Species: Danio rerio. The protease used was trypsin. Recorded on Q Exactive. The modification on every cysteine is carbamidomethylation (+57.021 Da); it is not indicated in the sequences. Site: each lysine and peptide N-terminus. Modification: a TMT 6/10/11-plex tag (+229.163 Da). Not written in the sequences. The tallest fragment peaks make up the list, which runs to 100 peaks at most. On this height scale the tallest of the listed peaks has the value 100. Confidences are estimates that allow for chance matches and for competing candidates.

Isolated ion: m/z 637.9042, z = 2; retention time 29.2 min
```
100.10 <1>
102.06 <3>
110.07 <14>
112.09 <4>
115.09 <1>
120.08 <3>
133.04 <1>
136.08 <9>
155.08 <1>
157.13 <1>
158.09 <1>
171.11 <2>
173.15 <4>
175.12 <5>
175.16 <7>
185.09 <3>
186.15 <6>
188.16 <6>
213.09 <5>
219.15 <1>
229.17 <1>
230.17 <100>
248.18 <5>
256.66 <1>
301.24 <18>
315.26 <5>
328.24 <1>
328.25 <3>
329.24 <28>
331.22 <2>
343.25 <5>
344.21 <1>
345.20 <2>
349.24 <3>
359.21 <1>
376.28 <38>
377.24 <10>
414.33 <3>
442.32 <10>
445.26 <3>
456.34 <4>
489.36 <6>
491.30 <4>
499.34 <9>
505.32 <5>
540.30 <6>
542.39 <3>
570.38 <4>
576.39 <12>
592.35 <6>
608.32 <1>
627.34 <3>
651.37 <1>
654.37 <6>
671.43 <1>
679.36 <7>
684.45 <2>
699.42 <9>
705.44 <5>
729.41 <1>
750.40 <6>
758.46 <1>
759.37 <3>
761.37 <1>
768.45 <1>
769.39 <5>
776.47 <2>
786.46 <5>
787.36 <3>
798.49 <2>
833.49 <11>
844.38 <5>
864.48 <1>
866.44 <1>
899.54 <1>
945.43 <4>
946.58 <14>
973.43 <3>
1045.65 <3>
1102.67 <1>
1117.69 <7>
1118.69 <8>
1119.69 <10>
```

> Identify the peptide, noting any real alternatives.
VIGAESLK (0.99)

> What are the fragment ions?
102.06 E immonium | 230.17 cleaved tag | 301.24 a1 | 329.24 b1 | 344.21 y4-H2O++ | 376.28 y1 | 414.33 a2 | 442.32 b2 | 489.36 y2 | 499.34 b3 | 542.39 a4 | 570.38 b4 | 576.39 y3 | 671.43 a5 | 699.42 b5 | 705.44 y4 | 758.46 y5-H2O | 768.45 b6-H2O | 776.47 y5 | 786.46 b6 | 833.49 y6 | 899.54 b7 | 946.58 y7
Apparently also in the isolation window: NTYAALSVMHSEK [z=3] - 445.26 b2 | 505.32 y2 | 592.35 y3 | 608.32 b3 | 679.36 b4 | 729.41 y4 | 750.40 b5